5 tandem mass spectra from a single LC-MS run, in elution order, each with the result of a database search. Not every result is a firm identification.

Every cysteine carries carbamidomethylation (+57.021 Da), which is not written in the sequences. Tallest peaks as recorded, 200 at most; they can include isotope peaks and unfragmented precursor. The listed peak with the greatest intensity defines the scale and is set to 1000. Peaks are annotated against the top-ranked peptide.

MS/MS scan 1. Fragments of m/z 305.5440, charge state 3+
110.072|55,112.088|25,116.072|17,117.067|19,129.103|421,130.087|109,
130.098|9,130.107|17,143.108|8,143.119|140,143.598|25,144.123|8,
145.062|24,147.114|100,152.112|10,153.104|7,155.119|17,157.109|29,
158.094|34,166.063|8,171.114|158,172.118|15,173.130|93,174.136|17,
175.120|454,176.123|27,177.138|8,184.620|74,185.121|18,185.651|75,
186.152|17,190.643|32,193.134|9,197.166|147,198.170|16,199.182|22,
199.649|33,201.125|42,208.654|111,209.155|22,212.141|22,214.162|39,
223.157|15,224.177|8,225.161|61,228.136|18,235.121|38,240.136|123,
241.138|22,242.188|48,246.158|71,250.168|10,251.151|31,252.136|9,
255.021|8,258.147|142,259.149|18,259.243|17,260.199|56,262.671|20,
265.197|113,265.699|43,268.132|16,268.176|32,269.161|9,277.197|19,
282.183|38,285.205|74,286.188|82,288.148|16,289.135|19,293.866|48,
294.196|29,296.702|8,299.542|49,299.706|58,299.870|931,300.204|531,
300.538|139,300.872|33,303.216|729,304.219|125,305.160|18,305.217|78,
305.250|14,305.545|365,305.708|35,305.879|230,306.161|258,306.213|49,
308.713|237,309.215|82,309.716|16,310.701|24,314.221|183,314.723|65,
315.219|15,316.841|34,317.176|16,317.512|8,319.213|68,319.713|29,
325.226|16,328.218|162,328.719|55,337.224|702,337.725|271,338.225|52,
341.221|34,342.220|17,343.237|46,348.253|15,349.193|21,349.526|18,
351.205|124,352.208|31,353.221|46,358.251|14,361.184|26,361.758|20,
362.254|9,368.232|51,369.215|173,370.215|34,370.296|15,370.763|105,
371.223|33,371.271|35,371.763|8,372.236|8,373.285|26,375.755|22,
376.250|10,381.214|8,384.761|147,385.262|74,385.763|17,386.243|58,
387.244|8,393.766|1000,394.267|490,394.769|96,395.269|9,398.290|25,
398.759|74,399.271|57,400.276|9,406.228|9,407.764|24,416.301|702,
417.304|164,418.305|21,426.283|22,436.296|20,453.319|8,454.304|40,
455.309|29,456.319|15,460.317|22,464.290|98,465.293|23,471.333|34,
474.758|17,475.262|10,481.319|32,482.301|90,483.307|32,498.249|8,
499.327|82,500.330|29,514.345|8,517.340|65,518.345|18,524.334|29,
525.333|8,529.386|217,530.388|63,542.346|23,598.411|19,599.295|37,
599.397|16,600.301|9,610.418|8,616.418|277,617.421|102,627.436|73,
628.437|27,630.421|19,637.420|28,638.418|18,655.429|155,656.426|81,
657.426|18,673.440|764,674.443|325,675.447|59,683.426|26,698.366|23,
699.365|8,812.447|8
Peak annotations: 175.120 y1, 303.216 y2, 152.112 y2++, 416.301 y3, 208.654 y3++, 529.386 y4, 265.197 y4++, 616.418 y5, 308.713 y5++, 673.440 y6, 337.224 y6++, 393.766 y7++, 242.188 b2, 386.243 b4, 499.327 b5, 250.168 b5++, 157.109 y1-H2O, 158.094 y1-NH3, 285.205 y2-H2O, 286.188 y2-NH3, 143.598 y2-NH3++, 398.290 y3-H2O, 399.271 y3-NH3, 598.411 y5-H2O, 599.397 y5-NH3, 299.706 y5-H2O++, 655.429 y6-H2O, 328.218 y6-H2O++, 384.761 y7-H2O++, 224.177 b2-H2O, 225.161 b2-NH3, 282.183 b3-NH3, 368.232 b4-H2O, 369.215 b4-NH3, 184.620 b4-H2O++, 481.319 b5-H2O, 482.301 b5-NH3, 471.333 a5, 299.542 precursor-H2O+++, 299.870 precursor-NH3+++, 305.545 precursor+++, 117.067 internal-GS-CO, 143.119 internal-LG-CO, 145.062 internal-GS, 171.114 internal-LG, 173.130 internal-SL-CO, 201.125 internal-SL, 240.136 internal-LGS-H2O, 258.147 internal-LGS, 112.088 imm(R-NH3), 144.123 internal-LG-CO iso1, 172.118 internal-LG iso1, 176.123 y1 iso1, 185.121 b4-H2O++ iso1, 209.155 y3++ iso1, 241.138 internal-LGS-H2O iso1, 259.149 internal-LGS iso1, 265.699 y4++ iso1, 300.204 precursor-NH3+++ iso1, 300.538 precursor-NH3+++ iso2, 300.872 precursor-NH3+++ iso3, 304.219 y2 iso1, 305.879 precursor+++ iso1, 306.213 precursor+++ iso2, 309.215 y5++ iso1, 309.716 y5++ iso2, 328.719 y6-H2O++ iso1, 337.725 y6++ iso1, 338.225 y6++ iso2, 370.215 b4-NH3 iso1, 385.262 y7-H2O++ iso1, 385.763 y7-H2O++ iso2, 387.244 b4 iso1, 394.267 y7++ iso1, 394.769 y7++ iso2, 395.269 y7++ iso3, 400.276 y3-NH3 iso1, 417.304 y3 iso1, 418.305 y3 iso2, 483.307 b5-NH3 iso1, 500.330 b5 iso1, 530.388 y4 iso1, 617.421 y5 iso1, 674.443 y6 iso1, 675.447 y6 iso2
Potential peptides:
- KLGSLLKR [99%]
Mods: none | Molecular formula: C41H79N13O10 | Precursor error: +3.1 ppm | Precursor neutral mass: 913.610 Da

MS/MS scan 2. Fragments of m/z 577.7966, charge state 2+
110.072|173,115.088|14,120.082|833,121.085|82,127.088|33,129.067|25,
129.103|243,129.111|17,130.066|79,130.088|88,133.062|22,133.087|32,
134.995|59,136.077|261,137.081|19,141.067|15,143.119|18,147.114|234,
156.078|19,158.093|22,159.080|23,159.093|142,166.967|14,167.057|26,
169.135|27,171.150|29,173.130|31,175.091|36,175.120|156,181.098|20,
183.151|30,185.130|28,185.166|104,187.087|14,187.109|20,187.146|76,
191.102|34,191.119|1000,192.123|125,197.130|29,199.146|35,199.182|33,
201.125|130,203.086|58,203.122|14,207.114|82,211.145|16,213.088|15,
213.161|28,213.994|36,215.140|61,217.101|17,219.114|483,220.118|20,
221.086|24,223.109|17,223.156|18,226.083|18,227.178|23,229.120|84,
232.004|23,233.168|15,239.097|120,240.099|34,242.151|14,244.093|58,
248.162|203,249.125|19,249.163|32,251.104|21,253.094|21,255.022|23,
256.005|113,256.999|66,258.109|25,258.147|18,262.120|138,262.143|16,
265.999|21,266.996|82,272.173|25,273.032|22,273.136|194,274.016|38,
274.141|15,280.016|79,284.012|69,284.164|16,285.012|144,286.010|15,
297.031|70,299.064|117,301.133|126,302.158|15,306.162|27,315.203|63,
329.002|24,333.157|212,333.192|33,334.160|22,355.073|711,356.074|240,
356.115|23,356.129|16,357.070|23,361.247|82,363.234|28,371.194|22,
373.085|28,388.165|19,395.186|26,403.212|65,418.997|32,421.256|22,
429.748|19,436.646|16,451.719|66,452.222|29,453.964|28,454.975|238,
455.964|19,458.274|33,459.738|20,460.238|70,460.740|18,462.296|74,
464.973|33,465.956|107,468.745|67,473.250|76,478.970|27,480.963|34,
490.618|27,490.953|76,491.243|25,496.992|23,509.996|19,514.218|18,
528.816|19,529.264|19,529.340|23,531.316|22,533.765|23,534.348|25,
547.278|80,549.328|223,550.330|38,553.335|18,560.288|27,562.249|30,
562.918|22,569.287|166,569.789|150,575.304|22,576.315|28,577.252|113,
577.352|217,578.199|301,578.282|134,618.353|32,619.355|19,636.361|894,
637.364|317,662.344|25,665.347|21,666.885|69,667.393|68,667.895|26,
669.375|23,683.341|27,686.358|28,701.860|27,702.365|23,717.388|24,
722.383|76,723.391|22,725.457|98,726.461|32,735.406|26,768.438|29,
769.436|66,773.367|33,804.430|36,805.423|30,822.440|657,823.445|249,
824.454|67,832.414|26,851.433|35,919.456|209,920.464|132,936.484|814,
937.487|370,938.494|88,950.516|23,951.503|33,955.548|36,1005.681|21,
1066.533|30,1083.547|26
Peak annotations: 147.114 y1, 248.162 y2, 361.247 y3, 462.296 y4, 549.328 y5, 636.361 y6, 822.440 y7, 936.484 y8, 468.745 y8++, 1083.547 y9, 219.114 b2, 333.157 b3, 129.103 y1-H2O, 130.088 y1-NH3, 531.316 y5-H2O, 618.353 y6-H2O, 804.430 y7-H2O, 403.212 y7-NH3++, 919.456 y8-NH3, 459.738 y8-H2O++, 1066.533 y9-NH3, 533.765 y9-NH3++, 191.119 a2, 569.287 precursor-NH3++, 187.146 internal-TL-CO, 197.130 internal-TL-H2O, 215.140 internal-TL, 262.120 internal-FN, 273.136 internal-NW-CO, 301.133 internal-NW, 388.165 internal-NWS, 120.082 imm(F), 159.093 imm(W), 121.085 imm(F) iso1, 192.123 a2 iso1, 220.118 b2 iso1, 249.163 y2 iso1, 274.141 internal-NW-CO iso1, 334.160 b3 iso1, 550.330 y5 iso1, 569.789 precursor-NH3++ iso1, 619.355 y6-H2O iso1, 637.364 y6 iso1, 823.445 y7 iso1, 824.454 y7 iso2, 920.464 y8-NH3 iso1, 937.487 y8 iso1, 938.494 y8 iso2
Potential peptides:
- AFNWSSTLTK [99%]
Mods: none | Molecular formula: C53H79N13O16 | Precursor error: +1.6 ppm | Precursor neutral mass: 1153.579 Da

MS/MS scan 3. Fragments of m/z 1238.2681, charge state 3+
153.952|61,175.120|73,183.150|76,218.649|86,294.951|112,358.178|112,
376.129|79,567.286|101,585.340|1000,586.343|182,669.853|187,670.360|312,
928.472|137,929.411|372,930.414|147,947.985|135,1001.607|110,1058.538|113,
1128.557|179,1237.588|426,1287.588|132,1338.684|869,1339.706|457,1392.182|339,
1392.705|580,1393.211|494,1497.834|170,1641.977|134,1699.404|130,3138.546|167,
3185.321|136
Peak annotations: 175.120 y1, 585.340 y5, 928.472 y8, 1128.557 y10, 1338.684 y12, 669.853 y12++, 1392.182 y27++, 929.411 b10, 1392.705 y13-NH3, 586.343 y5 iso1, 670.360 y12++ iso1, 930.414 b10 iso1
Potential peptides:
- AEPMPSASSAPPASSLYSSPVNSSAPLAEDIDPELAR with an M+1 precursor [40%]
- AEPMPSASSAPPASSLYSSPVN(+0.98)SSAPLAEDIDPELAR [20%]
- another sequence or form [40%]
A deamidated peptide is hard to tell from a heavier isotope of the unmodified one.
Precursor neutral mass: 3711.782 Da (M+1 peak)

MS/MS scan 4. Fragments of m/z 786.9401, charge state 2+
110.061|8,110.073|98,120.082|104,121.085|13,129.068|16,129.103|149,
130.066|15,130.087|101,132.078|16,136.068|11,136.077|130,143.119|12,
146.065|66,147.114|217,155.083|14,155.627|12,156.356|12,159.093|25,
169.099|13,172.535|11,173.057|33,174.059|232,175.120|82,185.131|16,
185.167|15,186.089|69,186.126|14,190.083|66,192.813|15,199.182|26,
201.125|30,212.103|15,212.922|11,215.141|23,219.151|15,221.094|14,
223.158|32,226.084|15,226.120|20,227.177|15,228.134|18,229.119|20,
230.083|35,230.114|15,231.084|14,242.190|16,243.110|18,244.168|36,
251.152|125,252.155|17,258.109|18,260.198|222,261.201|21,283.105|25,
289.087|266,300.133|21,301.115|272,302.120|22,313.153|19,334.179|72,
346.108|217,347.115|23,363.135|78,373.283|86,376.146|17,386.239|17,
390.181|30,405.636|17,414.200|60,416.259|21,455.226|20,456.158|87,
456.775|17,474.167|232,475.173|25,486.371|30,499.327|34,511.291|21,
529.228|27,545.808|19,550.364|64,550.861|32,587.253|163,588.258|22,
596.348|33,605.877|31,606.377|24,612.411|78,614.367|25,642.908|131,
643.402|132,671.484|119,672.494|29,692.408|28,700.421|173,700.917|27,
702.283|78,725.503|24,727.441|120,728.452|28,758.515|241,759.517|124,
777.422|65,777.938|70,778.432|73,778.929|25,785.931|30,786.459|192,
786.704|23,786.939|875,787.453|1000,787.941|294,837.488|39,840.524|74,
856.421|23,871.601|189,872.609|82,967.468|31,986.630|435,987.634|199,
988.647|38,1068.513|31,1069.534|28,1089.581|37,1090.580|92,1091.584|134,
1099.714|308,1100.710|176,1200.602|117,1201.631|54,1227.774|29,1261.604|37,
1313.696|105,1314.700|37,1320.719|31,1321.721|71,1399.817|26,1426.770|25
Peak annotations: 147.114 y1, 260.198 y2, 373.283 y3, 486.371 y4, 671.484 y6, 758.515 y7, 871.601 y8, 986.630 y9, 1099.714 y10, 550.364 y10++, 1227.774 y11, 1200.602 b11, 1313.696 b12, 1426.770 b13, 129.103 y1-H2O, 130.087 y1-NH3, 605.877 y11-NH3++, 777.938 precursor-H2O++, 778.432 precursor-NH3++, 300.133 internal-NGQ, 386.239 internal-LSGK, 414.200 internal-GQLD, 261.201 y2 iso1, 550.861 y10++ iso1, 606.377 y11-NH3++ iso1, 759.517 y7 iso1, 778.929 precursor-NH3++ iso1, 872.609 y8 iso1, 987.634 y9 iso1, 1100.710 y10 iso1, 1314.700 b12 iso1
Potential peptides:
- (+43.01)-MNGQLDLSGKLIIK [90%]
Mods: carbamylation on the N-terminus | Molecular formula: C68H121N19O21S | Precursor error: -3.1 ppm | Precursor neutral mass: 1571.866 Da

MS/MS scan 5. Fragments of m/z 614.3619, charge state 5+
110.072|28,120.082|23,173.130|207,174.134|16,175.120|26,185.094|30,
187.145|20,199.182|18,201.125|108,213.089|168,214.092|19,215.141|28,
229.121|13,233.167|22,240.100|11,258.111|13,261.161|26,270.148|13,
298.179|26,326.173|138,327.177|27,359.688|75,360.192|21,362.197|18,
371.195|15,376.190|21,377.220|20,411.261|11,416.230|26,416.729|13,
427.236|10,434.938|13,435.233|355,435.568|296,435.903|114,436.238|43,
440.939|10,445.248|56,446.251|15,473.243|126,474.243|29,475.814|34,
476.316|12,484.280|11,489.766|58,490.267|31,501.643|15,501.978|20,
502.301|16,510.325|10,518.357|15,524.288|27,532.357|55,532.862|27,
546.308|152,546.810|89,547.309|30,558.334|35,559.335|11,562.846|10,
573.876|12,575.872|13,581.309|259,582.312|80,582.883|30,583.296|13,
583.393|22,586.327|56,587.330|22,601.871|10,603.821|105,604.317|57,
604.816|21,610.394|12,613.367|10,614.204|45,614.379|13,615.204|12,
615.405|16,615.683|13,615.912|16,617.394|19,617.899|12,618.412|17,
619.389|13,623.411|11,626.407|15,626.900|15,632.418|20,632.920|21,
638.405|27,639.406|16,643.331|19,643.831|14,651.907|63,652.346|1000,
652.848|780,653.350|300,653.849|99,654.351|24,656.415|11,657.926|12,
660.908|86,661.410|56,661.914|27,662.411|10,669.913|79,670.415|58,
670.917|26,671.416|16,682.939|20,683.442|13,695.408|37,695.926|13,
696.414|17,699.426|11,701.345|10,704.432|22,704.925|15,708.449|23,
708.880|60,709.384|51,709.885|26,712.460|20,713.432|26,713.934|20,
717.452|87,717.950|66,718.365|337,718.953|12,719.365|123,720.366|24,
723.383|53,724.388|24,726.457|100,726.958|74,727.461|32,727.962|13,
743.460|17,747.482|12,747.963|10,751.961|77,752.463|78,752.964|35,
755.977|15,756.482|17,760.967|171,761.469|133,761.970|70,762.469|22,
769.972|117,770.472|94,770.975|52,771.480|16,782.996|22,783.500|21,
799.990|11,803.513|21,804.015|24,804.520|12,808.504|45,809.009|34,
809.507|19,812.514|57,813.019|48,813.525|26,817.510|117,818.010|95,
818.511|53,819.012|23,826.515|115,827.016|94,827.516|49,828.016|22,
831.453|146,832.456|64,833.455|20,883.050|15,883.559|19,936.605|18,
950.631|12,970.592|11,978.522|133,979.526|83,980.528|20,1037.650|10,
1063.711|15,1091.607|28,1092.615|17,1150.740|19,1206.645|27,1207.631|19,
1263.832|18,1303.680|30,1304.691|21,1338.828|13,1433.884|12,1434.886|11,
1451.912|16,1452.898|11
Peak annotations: 175.120 y1, 377.220 y3, 524.288 y4, 581.309 y5, 718.365 y6, 359.688 y6++, 831.453 y7, 416.230 y7++, 978.522 y8, 489.766 y8++, 1091.607 y9, 546.308 y9++, 1206.645 y10, 603.821 y10++, 1303.680 y11, 652.346 y11++, 435.233 y11+++, 201.125 b2, 298.179 b3, 638.405 b6, 936.605 b9, 1037.650 b10, 1150.740 b11, 575.872 b11++, 1263.832 b12, 632.418 b12++, 682.939 b13++, 1451.912 b14, 726.457 b14++, 769.972 b15++, 826.515 b16++, 883.050 b17++, 701.345 y6-NH3, 510.325 b10-H2O++, 623.411 b12-H2O++, 1433.884 b14-H2O, 717.452 b14-H2O++, 760.967 b15-H2O++, 817.510 b16-H2O++, 173.130 a2, 185.094 internal-PD-CO, 187.145 internal-LT-CO, 213.089 internal-PD, 215.141 internal-LT, 229.121 internal-DI, 233.167 internal-IF-CO, 261.161 internal-IF, 326.173 internal-IPD, 376.190 internal-DIF, 411.261 internal-SLIP, 473.243 internal-PDIF, 586.327 internal-PDIFI, 723.383 internal-PDIFIH, 110.072 imm(H), 120.082 imm(F), 174.134 a2 iso1, 214.092 internal-PD iso1, 327.177 internal-IPD iso1, 360.192 y6++ iso1, 416.729 y7++ iso1, 435.568 y11+++ iso1, 435.903 y11+++ iso2, 436.238 y11+++ iso3, 474.243 internal-PDIF iso1, 490.267 y8++ iso1, 546.810 y9++ iso1, 547.309 y9++ iso2, 582.312 y5 iso1, 587.330 internal-PDIFI iso1, 632.920 b12++ iso1, 639.406 b6 iso1, 652.848 y11++ iso1, 653.350 y11++ iso2, 653.849 y11++ iso3, 683.442 b13++ iso1, 717.950 b14-H2O++ iso1, 719.365 y6 iso1, 720.366 y6 iso2, 724.388 internal-PDIFIH iso1, 726.958 b14++ iso1, 727.461 b14++ iso2, 727.962 b14++ iso3, 761.469 b15-H2O++ iso1, 761.970 b15-H2O++ iso2, 762.469 b15-H2O++ iso3, 770.472 b15++ iso1, 770.975 b15++ iso2, 771.480 b15++ iso3, 818.010 b16-H2O++ iso1, 818.511 b16-H2O++ iso2, 819.012 b16-H2O++ iso3, 827.016 b16++ iso1, 827.516 b16++ iso2, 828.016 b16++ iso3, 832.456 y7 iso1, 833.455 y7 iso2, 883.559 b17++ iso1, 979.526 y8 iso1, 980.528 y8 iso2, 1092.615 y9 iso1, 1304.691 y11 iso1, 1434.886 b14-H2O iso1
Potential peptides:
- SLPALRGKLTIITSSLIPDIFIHGFTTR [98%]
Mods: none | Molecular formula: C142H235N37O38 | Precursor error: +4.5 ppm | Precursor neutral mass: 3066.773 Da

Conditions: Sampled organism(s): Homo sapiens. Peptides were generated by digestion with trypsin. The data were collected using HCD fragmentation.